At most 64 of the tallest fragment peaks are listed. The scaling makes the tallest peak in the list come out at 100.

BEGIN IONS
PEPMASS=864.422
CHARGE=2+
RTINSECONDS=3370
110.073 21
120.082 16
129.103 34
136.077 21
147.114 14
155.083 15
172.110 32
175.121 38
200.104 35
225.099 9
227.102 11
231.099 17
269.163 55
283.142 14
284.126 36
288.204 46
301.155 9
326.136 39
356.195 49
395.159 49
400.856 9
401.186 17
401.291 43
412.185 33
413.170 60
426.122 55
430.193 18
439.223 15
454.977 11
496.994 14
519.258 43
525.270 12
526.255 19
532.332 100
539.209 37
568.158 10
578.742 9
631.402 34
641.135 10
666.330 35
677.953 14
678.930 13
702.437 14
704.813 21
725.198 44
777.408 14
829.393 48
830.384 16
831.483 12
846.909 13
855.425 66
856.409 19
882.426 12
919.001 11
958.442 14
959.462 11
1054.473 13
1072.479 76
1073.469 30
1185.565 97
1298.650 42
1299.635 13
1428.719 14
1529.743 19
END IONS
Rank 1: QATEILNEYFYSHL (99%)
Modified residues: none
Monoisotopic mass: 1726.8203 Da
Precursor neutral mass: 1726.829 Da
Annotation: {"y2+": 269.163, "y3+": 356.195, "y4+": 519.258, "y5+": 666.330, "y6+": 829.393, "y7+": 958.442, "y8+": 1072.479, "y9+": 1185.565, "y10+": 1298.650, "b2+": 200.104, "b3+": 301.155, "b4+": 430.193, "y8-H2O+": 1054.473, "b3-H2O+": 283.142, "b3-NH3+": 284.126, "b4-H2O+": 412.185, "b4-NH3+": 413.170, "b5-H2O+": 525.270, "b5-NH3+": 526.255, "b8-NH3+": 882.426, "a2+": 172.110, "precursor-H2O++": 855.425, "int(SH)": 225.099, "int(TE)": 231.099, "immonium H": 110.073, "immonium F": 120.082, "immonium Y": 136.077}

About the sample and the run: The sample under study is from Homo sapiens. For these spectra the fragmentation method was HCD.